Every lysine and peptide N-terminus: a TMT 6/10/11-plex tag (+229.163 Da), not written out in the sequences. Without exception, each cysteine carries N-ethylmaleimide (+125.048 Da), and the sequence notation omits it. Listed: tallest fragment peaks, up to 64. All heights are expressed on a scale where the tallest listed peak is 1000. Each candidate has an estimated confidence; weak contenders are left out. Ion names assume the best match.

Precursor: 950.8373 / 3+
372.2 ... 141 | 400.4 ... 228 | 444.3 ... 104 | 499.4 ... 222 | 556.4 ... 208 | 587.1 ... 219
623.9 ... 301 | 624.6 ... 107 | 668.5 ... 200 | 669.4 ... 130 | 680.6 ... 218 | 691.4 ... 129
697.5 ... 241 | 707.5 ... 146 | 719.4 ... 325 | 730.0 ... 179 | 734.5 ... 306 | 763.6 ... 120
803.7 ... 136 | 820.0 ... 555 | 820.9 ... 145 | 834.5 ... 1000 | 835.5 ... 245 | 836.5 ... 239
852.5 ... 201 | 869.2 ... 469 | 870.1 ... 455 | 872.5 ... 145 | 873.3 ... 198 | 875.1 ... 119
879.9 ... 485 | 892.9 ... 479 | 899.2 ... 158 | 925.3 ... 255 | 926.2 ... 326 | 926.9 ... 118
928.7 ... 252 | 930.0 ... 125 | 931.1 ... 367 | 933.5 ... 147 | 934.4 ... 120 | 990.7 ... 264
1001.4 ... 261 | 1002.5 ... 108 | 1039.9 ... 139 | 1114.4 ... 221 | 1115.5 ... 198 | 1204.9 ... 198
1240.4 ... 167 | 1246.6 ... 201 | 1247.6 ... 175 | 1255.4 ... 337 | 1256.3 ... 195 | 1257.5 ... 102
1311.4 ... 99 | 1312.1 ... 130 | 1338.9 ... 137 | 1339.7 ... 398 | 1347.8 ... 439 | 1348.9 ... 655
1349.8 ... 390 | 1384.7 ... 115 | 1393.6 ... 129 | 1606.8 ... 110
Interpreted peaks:
444.3: y4
587.1: b6++ or b3
668.5: b7++
869.2: b11++
873.3: y9
1001.4: y10
1002.5: y10 isotope
1114.4: y11
1115.5: y11 isotope
1246.6: y21++
1338.9: b21++
1384.7: y14
Best hit: EEVKEVYMGNVIQGGEGQ[Deamidated]APTR
ID confidence: 20%
Close rivals: EEVKEVYMGNVIQ[Deamidated]GGEGQAPTR, 15%
The fragments leave the site open.

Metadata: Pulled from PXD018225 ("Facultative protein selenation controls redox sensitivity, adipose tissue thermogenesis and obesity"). Sample from Mus musculus. Proteins were cut into peptides with trypsin. Measured on LTQ Orbitrap Velos (CID). Low-resolution MS/MS; allow 0.5 m/z on fragment masses.